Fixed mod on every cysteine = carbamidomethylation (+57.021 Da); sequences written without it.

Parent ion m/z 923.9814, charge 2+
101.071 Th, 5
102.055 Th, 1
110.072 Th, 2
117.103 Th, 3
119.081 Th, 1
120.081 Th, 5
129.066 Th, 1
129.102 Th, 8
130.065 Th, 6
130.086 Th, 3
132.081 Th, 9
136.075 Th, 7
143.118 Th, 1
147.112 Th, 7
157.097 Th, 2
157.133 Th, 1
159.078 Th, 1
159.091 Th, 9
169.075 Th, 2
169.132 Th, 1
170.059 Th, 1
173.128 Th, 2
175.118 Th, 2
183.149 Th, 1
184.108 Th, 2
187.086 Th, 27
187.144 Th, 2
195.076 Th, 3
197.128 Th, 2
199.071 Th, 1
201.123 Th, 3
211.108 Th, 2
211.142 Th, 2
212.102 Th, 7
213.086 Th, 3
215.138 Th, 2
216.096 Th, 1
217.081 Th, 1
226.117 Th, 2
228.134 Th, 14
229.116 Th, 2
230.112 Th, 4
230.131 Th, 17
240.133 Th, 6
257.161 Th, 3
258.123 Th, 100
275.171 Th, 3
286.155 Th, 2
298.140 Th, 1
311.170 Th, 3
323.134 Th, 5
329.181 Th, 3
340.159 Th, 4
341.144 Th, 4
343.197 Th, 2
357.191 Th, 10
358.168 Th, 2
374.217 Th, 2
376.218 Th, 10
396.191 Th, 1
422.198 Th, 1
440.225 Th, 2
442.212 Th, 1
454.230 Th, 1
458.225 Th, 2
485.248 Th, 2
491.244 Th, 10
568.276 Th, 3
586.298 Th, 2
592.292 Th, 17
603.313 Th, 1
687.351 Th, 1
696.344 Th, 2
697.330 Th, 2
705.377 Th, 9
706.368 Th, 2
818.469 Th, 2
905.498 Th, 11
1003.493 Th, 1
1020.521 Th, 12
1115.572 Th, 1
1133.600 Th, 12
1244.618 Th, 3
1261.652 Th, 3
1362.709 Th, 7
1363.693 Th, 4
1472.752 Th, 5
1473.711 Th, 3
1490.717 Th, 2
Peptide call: AWVQTQIDSLLTDTQK 98%
Error: +0.5 ppm
Share of listed intensity explained: 70%
Neutral mass: 1845.948 Da
Ion assignments:
- 147.112: y1
- 275.171: y2
- 376.218: y3
- 491.244: y4
- 592.292: y5
- 705.377: y6
- 905.498: y8
- 1020.521: y9
- 1133.600: y10
- 1261.652: y11
- 1362.709: y12
- 258.123: b2
- 357.191: b3
- 485.248: b4
- 586.298: b5
- 129.102: y1-H2O
- 130.086: y1-NH3
- 257.161: y2-H2O
- 1003.493: y9-NH3
- 1472.752: y13-H2O
- 696.344: b6-H2O
- 697.330: b6-NH3
- 230.131: a2
- 173.128: internal SL-CO
- 187.144: internal LT-CO
- 197.128: internal LT-H2O
- 199.071: internal TD-H2O
- 201.123: internal SL
- 212.102: internal QT-H2O
- 215.138: internal LT
- 217.081: internal TD
- 228.134: internal VQ
- 229.116: internal ID
- 230.112: internal QT
- 286.155: internal WV
- 311.170: internal VQT-H2O
- 329.181: internal VQT
- 340.159: internal QTQ-H2O
- 343.197: internal TQI
- 358.168: internal QTQ
- 458.225: internal TQID
- 101.071: imm Q
- 159.091: imm W

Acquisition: Enzyme used for proteolysis: trypsin. Measured on Q Exactive. The peak lists were processed by MaxQuant, which moves fragments of known charge to their 1+ m/z.